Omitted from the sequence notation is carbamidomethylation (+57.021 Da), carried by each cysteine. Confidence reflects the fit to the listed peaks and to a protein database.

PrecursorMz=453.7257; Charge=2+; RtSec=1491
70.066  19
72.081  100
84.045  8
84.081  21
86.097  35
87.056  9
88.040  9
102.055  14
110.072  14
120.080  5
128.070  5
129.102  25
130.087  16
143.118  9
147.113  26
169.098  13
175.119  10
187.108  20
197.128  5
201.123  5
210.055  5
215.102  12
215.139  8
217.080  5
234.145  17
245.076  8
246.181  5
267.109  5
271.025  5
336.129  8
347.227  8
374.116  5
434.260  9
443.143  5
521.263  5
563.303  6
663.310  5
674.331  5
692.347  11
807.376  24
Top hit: VDEESLSK [0.99]
Elemental formula: C37H63N9O17
Calculated mass: 905.4342 Da
Error: +2.9 ppm
Matched intensity: 74%
Bond coverage: 7 of 7
Neutral mass: 905.437 Da
Residues the ladder does not order: none
Identified fragments: V immonium at 72.081, E-H2O immonium at 84.045, K-NH3 immonium at 84.081, L/I immonium at 86.097, D immonium at 88.040, E immonium at 102.055, y1-H2O at 129.102, y1-NH3 at 130.087, y1 at 147.113, a2 at 187.108, internal-SL at 201.123, b2 at 215.102, internal-ES at 217.080, y2 at 234.145, internal-DE at 245.076, y3 at 347.227, internal-DEE at 374.116, y4 at 434.260, y5 at 563.303, y6-H2O at 674.331, y6 at 692.347, y7 at 807.376

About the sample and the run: The study covers Caenorhabditis elegans and Homo sapiens. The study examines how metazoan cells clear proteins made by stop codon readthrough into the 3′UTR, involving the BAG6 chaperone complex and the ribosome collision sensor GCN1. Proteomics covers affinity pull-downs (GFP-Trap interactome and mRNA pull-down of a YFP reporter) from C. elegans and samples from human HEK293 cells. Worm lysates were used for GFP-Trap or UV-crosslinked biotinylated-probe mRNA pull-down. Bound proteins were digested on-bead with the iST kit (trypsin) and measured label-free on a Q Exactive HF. The peptides result from digestion with trypsin. Precursors were fragmented using HCD; instrument: Q Exactive HF.